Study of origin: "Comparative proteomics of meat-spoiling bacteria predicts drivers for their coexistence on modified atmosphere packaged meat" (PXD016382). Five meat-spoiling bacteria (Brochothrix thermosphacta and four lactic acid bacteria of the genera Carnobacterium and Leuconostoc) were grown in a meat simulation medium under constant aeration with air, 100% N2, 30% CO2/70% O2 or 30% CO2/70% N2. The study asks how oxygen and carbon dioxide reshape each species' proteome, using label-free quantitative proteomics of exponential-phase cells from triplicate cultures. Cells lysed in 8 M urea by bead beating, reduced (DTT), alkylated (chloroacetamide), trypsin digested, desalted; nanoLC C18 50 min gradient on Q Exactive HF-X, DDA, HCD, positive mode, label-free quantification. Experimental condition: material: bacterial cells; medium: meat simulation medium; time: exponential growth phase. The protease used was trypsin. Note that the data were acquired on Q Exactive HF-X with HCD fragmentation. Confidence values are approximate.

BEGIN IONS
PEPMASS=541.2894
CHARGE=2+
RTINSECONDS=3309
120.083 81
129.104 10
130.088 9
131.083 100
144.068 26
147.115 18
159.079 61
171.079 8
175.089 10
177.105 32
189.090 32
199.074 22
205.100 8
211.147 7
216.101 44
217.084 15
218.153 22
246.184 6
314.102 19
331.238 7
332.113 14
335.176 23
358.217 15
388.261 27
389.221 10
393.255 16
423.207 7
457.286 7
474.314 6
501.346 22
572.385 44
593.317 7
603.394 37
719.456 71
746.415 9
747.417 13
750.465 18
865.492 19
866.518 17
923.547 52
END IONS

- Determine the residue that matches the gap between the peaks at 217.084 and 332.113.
  Measured gap 115.029 versus residue mass 115.027: a match to aspartate (D).

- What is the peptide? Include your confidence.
  DTDFPIFVK (99%)

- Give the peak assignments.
  imm F (120.083), y1-18 (129.104), y1-17 (130.088), y1 (147.115), a2 (189.090), b2-18 (199.074), b2 (217.084), y2 (246.184), b3-18 (314.102), b3 (332.113), int FPI (358.217), y3 (393.255), int PIFV (457.286), y5 (603.394), y6 (750.465), y7 (865.492)
Likely also present: SAGFFALGIAK [z=2] - b2 (159.079), b3 (216.101), y2 (218.153), y3 (331.238), y4 (388.261), y5 (501.346), y6 (572.385), y7 (719.456), y9 (923.547)